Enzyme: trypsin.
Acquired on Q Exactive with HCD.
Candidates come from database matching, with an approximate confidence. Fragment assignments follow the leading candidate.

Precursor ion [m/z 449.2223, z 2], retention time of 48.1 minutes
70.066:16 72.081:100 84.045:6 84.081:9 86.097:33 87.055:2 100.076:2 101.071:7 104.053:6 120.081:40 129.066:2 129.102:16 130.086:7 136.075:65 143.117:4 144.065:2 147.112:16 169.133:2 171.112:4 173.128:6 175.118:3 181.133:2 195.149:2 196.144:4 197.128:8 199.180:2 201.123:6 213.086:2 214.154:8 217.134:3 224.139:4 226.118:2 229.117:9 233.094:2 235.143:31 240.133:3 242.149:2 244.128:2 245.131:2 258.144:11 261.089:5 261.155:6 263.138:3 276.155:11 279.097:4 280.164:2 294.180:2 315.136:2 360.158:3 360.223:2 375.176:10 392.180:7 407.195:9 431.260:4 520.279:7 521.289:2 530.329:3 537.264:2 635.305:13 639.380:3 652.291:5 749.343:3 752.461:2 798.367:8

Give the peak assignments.
72.081	imm V
84.045	imm E-18
84.081	imm K-17
86.097	imm L/I
104.053	imm M
129.102	y1-18
130.086	y1-17
136.075	imm Y
147.112	y1
201.123	DL-28 internal
229.117	DL internal
233.094	ME-28 internal
235.143	a2
245.131	b2-18
258.144	y2-18
261.089	ME internal
263.138	b2
276.155	y2
279.097	YD internal
360.158	b3-18
392.180	YDL internal
407.195	y3
520.279	y4
635.305	y5
798.367	y6

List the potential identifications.
1. VYDLMEK, probability 99%

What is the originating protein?
Alcohol dehydrogenase 3, mitochondrial (ADH3, P07246), residues 356 to 362.